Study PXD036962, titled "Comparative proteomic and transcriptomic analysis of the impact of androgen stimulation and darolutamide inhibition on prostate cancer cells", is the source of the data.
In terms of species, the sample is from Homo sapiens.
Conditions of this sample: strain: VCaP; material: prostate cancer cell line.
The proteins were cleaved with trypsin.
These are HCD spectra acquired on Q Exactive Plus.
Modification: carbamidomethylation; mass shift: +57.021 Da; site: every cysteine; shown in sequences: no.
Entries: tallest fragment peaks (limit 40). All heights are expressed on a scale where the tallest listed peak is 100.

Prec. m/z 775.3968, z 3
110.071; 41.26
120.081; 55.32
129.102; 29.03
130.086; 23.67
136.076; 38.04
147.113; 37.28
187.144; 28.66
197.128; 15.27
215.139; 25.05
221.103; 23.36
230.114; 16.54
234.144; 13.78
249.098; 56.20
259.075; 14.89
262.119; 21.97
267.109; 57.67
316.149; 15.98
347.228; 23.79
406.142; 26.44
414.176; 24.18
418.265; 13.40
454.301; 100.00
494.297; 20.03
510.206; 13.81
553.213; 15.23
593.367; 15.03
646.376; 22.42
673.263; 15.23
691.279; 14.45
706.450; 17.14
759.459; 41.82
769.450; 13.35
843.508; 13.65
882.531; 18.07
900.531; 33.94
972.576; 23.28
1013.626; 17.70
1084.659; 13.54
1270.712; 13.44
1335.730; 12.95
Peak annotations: 110.071 Imm-H; 120.081 Imm-F; 129.102 y1-H2O; 130.086 y1-NH3; 136.076 Imm-Y; 147.113 y1; 249.098 b2-H2O; 262.119 int FN; 267.109 b2; 316.149 int SLD; 347.228 y3; 414.176 b3; 494.297 y4; 510.206 b4-H2O; 593.367 y5; 691.279 b5; 706.450 y6; 843.508 y7; 900.531 y8; 1084.659 y10; 1270.712 y12
Possible identities:
  EHFNYYSLDAALGHLVFSLK, probability 99%
Modifications: none
Backbone bonds with an ion: 12 of 19
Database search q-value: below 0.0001
Organism: Homo sapiens
Neutral mass: 2323.169 Da
Stretches of unproven order: E1-H2, N4-Y5, Y6-L8, D9-A10, A11-L12, S18-L19
Further peaks fit a co-eluting peptide: LTTDFNVIVEALSK (2+, m/z 775.43): 215.139 b2; 234.144 y2; 418.265 y4; 646.376 y6; 759.459 y7; 972.576 y9